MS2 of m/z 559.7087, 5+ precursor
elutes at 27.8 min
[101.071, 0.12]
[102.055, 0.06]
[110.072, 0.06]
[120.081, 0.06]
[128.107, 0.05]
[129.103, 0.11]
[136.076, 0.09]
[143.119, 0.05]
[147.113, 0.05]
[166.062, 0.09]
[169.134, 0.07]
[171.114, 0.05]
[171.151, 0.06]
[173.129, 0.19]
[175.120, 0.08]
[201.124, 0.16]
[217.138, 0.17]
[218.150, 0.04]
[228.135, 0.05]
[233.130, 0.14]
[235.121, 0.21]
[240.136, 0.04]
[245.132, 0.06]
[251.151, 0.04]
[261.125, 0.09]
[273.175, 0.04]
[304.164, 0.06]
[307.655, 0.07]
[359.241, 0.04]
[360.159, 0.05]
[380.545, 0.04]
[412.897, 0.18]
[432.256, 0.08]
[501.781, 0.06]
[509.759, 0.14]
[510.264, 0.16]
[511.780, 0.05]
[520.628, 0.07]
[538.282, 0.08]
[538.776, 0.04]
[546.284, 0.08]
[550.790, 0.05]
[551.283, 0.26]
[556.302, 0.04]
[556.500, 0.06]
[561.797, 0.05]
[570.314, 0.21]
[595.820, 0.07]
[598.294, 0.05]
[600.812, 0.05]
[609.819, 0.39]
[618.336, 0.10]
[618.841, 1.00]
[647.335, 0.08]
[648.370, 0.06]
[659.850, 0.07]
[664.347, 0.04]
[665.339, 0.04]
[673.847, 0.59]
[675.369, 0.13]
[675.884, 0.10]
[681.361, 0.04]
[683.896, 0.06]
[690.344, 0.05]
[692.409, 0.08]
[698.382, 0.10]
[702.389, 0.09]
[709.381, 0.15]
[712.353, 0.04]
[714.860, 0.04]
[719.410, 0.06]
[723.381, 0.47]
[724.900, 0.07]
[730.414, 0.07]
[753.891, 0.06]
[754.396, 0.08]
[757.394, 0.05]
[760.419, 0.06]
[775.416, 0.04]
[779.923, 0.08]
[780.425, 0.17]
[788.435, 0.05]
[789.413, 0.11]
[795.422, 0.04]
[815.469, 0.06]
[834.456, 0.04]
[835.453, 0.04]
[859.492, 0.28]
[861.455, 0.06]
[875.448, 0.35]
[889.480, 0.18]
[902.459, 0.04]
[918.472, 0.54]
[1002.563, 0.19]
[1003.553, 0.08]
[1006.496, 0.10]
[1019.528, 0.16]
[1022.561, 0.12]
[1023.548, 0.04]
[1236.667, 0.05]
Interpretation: ERRGDYLGATVQVIPHITNEIKER
Estimated confidence: secure
PTMs: none
Calculated monoisotopic mass: 2793.4886 Da
Error: +6.6 ppm
Explained intensity: 51%
Cleavages seen: 14 of 23
Neutral mass: 2793.507 Da
Residues whose order the peaks leave open: E1-D5, Y6-A9, T10-V11, N19-E20
Annotation: 618.841 = y10^2+; 673.847 = b12^2+; 723.381 = b13^2+; 609.819 = b11^2+; 551.283 = b10-H2O^2+; 235.121 = internal PH; 570.314 = y9^2+; 173.129 = internal TV-CO; 1002.563 = y8; 889.480 = y7; 412.897 = y10^3+; 510.264 = b9^2+ isotope; 201.124 = internal TV; 509.759 = b9^2+; 101.071 = Imm-Q; 136.076 = Imm-Y; 432.256 = y3; 175.120 = y1; 779.923 = b14^2+; 307.655 = b5^2+; 501.781 = y8^2+; 304.164 = y2; 102.055 = a1; 110.072 = Imm-H; 556.500 = precursor-NH3^5+ isotope; 143.119 = internal LG-CO; 171.114 = internal LG; 1236.667 = y10; 600.812 = b11-H2O^2+; 788.435 = y6; 561.797 = y9-NH3^2+; 228.135 = internal VQ; 251.151 = internal HI; 556.302 = precursor-NH3^5+; 665.339 = b12-NH3^2+; 273.175 = y4^2+; 380.545 = y9^3+

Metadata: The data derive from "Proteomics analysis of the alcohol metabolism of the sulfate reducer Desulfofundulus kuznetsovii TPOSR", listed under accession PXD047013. The material is from Desulfofundulus sp. TPOSR. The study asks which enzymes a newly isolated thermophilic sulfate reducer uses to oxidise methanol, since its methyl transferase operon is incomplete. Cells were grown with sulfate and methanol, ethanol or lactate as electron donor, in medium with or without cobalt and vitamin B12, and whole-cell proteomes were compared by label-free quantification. The enzyme used for digestion was trypsin. These are HCD spectra acquired on Orbitrap Exploris 480.